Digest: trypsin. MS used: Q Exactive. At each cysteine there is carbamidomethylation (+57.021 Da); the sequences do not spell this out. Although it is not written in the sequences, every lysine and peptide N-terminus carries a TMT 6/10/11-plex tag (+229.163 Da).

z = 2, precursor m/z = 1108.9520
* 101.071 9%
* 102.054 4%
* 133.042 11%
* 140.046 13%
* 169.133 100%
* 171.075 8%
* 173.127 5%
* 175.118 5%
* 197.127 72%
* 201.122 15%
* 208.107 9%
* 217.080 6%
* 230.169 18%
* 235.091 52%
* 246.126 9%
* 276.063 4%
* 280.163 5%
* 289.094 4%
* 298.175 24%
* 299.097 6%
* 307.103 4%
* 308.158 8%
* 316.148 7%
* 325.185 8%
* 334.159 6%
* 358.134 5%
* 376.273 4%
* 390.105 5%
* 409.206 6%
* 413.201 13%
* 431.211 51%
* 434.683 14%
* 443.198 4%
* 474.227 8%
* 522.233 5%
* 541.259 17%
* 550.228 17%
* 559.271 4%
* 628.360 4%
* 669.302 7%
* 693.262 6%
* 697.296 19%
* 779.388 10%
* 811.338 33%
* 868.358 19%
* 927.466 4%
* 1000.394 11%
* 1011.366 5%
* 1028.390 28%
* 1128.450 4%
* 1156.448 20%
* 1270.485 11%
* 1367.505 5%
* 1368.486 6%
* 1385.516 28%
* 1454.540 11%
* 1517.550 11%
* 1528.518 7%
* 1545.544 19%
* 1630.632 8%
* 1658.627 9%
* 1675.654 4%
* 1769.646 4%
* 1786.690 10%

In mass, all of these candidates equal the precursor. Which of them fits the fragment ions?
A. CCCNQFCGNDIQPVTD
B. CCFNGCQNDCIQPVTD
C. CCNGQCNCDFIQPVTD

B, i.e. CCFNGCQNDCIQPVTD.

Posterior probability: 0.99
Ions assigned: imm Q (101.071), imm C(cam) (133.042), PV-CO internal (169.133), VT-CO internal (173.127), PV internal (197.127), VT internal (201.122), y2-H2O (217.080), tag ion (230.169), y2 (235.091), DC internal (276.063), PVT-H2O internal (280.163), CQ internal (289.094), PVT internal (298.175), y3-H2O (316.148), QPV internal (325.185), y3 (334.159), QND internal (358.134), NDC internal (390.105), y4-H2O (413.201), y4 (431.211), a2 (522.233), y5-H2O (541.259), b2 (550.228), y5 (559.271), a3 (669.302), b3 (697.296), b4 (811.338), b5 (868.358), a6 (1000.394), b6-NH3 (1011.366), b6 (1028.390), a7 (1128.450), b7 (1156.448), b8 (1270.485), b9-H2O (1367.505), b9-NH3 (1368.486), b9 (1385.516), a10 (1517.550), b10-NH3 (1528.518), b10 (1545.544), a11 (1630.632), b11 (1658.627), b12-NH3 (1769.646), b12 (1786.690)